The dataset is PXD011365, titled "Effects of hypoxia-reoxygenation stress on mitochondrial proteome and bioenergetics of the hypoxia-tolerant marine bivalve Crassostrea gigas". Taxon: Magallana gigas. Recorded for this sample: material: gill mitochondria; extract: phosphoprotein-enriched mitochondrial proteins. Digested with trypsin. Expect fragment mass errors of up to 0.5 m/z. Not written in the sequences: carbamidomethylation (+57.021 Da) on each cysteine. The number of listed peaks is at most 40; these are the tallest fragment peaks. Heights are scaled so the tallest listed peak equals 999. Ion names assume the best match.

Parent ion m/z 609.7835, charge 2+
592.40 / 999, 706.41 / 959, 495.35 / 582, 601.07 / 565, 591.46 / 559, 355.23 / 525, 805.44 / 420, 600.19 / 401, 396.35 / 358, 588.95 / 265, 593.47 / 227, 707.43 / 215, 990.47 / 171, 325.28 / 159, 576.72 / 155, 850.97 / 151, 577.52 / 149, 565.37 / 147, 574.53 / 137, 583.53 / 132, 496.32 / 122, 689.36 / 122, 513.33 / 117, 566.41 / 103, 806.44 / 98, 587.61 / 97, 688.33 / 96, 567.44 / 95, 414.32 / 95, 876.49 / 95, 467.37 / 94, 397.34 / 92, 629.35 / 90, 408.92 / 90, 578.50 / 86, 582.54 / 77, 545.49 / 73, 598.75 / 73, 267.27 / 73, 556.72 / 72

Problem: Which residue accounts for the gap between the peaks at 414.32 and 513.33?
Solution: The peaks are 99.01 apart, matching valine (V) with residue mass 99.07.

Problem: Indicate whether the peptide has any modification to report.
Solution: The answer is no.

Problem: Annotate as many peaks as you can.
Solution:
592.40	y5+
706.41	y6+
805.44	y7+
876.49	y8+
990.47	y9+
545.49	y10++
414.32	b4+
513.33	b5+
688.33	y6-H2O+
689.36	y6-NH3+
325.28	b3-H2O+
495.35	b5-H2O+
601.07	prec-H2O++
593.47	y5+ isotope
707.43	y6+ isotope
806.44	y7+ isotope

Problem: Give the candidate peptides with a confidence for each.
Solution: EVNAVNSENDK
How sure: 99%

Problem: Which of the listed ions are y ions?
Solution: y5, y6, y7, y8, y9 and y10.

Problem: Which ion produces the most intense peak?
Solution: The ion observed at m/z 592.40 is y5+. It represents the last 5 residues (SENDK), charge 1+.